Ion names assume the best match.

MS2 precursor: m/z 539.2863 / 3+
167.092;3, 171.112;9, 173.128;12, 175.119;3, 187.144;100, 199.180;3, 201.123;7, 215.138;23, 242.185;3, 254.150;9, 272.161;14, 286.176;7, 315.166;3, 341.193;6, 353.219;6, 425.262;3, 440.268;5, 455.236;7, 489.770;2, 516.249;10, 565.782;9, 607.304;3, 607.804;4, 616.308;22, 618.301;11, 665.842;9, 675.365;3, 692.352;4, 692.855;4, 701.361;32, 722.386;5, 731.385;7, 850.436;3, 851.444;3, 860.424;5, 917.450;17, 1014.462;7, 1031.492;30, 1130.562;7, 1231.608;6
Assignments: 171.112 int(AV), 173.128 int(VT-CO), 187.144 a2+, 201.123 int(VT), 215.138 b2+, 254.150 int(AVT-H2O), 272.161 int(AVT), 286.176 b3+, 315.166 int(TVN), 341.193 y2+, 455.236 y3+, 516.249 y8++, 565.782 y9++, 607.304 y10-H2O++, 607.804 y10-H2O++ iso1, 616.308 y10++, 618.301 y4+, 665.842 y11++, 692.352 y12-H2O++, 692.855 y12-H2O++ iso1, 701.361 y12++, 731.385 y5+, 860.424 y6+, 917.450 y7+, 1014.462 y8-NH3+, 1031.492 y8+, 1130.562 y9+, 1231.608 y10+
Suggested sequence: TIAVTVNGEIYNH[Carbamidomethyl]K 75%
Measured neutral mass: 1614.837 Da

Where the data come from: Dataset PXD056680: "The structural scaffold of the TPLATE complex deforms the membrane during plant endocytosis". The sample was prepared from Arabidopsis thaliana. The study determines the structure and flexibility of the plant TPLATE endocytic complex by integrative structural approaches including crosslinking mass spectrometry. Peptides were generated by digestion with trypsin.